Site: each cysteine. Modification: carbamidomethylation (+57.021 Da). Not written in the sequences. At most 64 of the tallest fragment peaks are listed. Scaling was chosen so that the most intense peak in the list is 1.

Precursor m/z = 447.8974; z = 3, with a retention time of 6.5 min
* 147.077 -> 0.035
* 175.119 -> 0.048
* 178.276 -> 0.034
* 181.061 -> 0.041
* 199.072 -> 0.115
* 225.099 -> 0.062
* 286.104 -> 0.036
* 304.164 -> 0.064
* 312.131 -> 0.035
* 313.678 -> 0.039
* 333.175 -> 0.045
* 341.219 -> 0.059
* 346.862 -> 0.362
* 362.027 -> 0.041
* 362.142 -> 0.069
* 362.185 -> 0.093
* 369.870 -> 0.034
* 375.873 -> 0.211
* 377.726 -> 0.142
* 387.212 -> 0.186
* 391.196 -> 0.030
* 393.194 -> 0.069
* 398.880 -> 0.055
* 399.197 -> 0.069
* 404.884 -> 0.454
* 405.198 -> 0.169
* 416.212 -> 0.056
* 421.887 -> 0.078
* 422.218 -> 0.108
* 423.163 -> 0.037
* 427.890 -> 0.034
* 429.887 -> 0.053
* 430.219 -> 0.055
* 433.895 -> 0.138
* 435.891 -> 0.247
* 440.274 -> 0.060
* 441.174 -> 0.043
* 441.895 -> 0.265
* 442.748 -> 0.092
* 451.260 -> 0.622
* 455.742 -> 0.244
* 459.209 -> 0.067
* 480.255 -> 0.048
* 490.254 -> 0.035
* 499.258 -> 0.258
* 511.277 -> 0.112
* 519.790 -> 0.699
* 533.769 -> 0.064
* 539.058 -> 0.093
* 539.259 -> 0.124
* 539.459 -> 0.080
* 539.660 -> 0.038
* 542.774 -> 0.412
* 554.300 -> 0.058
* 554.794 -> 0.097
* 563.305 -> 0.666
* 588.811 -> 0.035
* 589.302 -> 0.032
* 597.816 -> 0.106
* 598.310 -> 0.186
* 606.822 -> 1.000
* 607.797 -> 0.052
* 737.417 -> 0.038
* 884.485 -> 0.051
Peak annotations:
199.072	b2-H2O
225.099	int SH
286.104	b3-H2O
312.131	int SSH
346.862	y8^3+
375.873	y9^3+
377.726	y6^2+
404.884	y10^3+
423.163	b4-H2O
440.274	y3
441.174	b4
441.895	p-H2O^3+
442.748	y7-NH3^2+
451.260	y7^2+
511.277	y8-NH3^2+
519.790	y8^2+
554.300	y9-H2O^2+
554.794	y9-NH3^2+
563.305	y9^2+
597.816	y10-H2O^2+
598.310	y10-NH3^2+
606.822	y10^2+
737.417	y6-NH3
884.485	y7-NH3
Shortlist:
* [Acetyl]-SSSHFASRHRK | 0.99
Modified residues: acetylation on the N-terminus
Chemical formula: C56H88N22O17
Calculated monoisotopic mass: 1340.6698 Da
Error: +0.4 ppm
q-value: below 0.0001
Residues the ladder does not order: A6-R8, H9-K11

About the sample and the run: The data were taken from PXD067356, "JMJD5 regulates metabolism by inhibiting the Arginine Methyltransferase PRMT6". The study covers Homo sapiens and Mus musculus. Sample details: genotype: JMJD5 catalytically dead mutant. For digestion, trypsin was used. Spectra from Orbitrap Fusion Lumos, fragmentation method HCD.